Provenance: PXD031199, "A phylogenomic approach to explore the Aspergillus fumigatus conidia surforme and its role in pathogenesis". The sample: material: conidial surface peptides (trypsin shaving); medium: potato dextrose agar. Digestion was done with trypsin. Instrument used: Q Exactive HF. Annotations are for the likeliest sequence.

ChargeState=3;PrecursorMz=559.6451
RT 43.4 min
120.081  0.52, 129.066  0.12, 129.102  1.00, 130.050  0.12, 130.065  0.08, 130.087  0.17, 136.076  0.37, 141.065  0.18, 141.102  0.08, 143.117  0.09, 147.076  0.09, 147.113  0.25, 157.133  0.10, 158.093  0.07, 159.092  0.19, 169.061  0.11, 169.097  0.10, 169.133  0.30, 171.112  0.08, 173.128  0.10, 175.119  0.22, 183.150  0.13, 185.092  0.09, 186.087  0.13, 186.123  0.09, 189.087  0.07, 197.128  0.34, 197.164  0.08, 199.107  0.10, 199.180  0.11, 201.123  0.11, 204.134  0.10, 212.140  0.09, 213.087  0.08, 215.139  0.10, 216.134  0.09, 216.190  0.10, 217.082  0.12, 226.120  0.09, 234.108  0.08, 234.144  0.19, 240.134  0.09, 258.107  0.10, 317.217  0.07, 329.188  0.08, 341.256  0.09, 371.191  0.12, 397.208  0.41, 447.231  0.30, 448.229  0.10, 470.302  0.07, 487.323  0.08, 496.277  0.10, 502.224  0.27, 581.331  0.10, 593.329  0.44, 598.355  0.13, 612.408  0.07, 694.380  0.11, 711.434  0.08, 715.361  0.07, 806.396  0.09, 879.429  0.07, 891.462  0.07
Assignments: 147.113 -> y1, 234.144 -> y2, 397.208 -> y3, 199.107 -> y3^2, 496.277 -> y4, 593.329 -> y5, 694.380 -> y6, 341.256 -> b3, 470.302 -> b4, 598.355 -> b5, 711.434 -> b6, 129.102 -> y1-H2O, 130.087 -> y1-NH3, 216.134 -> y2-H2O, 581.331 -> b5-NH3, 371.191 -> int LEQ, 136.076 -> Y immonium
Sequence: KVLEQLSGQTPVYSK
Est. probability: 99%
Mods: none
Molecular formula: C75H125N19O24
Calculated mass: 1675.9145 Da
Share of listed intensity explained: 39%
Cleavages seen: 10 of 14
Observed mass: 1675.913 Da
Termini: one end was not made by the enzyme